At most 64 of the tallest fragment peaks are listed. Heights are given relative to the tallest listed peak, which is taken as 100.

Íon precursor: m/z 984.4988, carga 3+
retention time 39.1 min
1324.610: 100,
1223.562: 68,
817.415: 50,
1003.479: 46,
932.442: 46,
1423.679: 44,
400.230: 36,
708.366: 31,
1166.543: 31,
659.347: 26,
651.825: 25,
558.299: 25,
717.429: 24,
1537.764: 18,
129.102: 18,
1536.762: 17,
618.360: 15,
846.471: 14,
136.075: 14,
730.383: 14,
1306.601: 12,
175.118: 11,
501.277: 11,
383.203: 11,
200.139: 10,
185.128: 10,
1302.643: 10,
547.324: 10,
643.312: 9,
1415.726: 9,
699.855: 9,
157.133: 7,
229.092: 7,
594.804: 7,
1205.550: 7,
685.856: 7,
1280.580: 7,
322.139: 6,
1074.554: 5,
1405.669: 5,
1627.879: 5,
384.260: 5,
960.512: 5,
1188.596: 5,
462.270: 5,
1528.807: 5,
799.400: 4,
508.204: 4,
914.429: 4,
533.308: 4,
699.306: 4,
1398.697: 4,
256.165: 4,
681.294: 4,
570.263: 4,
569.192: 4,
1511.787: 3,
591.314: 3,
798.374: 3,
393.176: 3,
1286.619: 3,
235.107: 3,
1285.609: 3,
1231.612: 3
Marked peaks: [(175.118, "y1"), (400.230, "y3"), (501.277, "y4"), (558.299, "y5"), (659.347, "y6"), (730.383, "y7"), (817.415, "y8"), (932.442, "y9"), (1003.479, "y10"), (1166.543, "y11"), (1223.562, "y12"), (1324.610, "y13"), (1423.679, "y14"), (1536.762, "y15"), (185.128, "b2"), (256.165, "b3"), (384.260, "b4"), (547.324, "b5"), (618.360, "b6"), (717.429, "b7"), (846.471, "b8"), (960.512, "b9"), (1074.554, "b10"), (1188.596, "b11"), (594.804, "b11^2+"), (1302.643, "b12"), (651.825, "b12^2+"), (1415.726, "b13"), (708.366, "b13^2+"), (1528.807, "b14"), (1627.879, "b15"), (383.203, "y3-17"), (799.400, "y8-18"), (914.429, "y9-18"), (1205.550, "y12-18"), (1306.601, "y13-18"), (1405.669, "y14-18"), (1285.609, "b12-17"), (643.312, "b12-17^2+"), (1398.697, "b13-17"), (699.855, "b13-17^2+"), (1511.787, "b14-17"), (157.133, "a2"), (200.139, "int. AK"), (229.092, "int. NN"), (235.107, "int. YA"), (322.139, "int. TGY"), (393.176, "int. TGYA"), (462.270, "int. KYAV"), (136.075, "immonium Y"), (1286.619, "b12-17 isotope"), (1537.764, "y15 isotope")]
Hits: {"ALAKYAVENNNNLLVTGYADSATGTPQR": 0.99}
Chemical formula: C127H203N37O44
Monoisotopic mass: 2950.4785 Da
Error: -1.3 ppm
Bond coverage: 25 of 27
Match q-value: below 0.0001
Residues whose order the peaks leave open: A1-L2, P26-Q27

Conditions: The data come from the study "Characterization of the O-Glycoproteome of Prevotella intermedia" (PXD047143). Organism(s): Prevotella intermedia ATCC 25611 = DSM 20706. Conditions of this sample: strain: ATCC 25611. Proteolysis: trypsin. Acquisition was done on Orbitrap Fusion Lumos.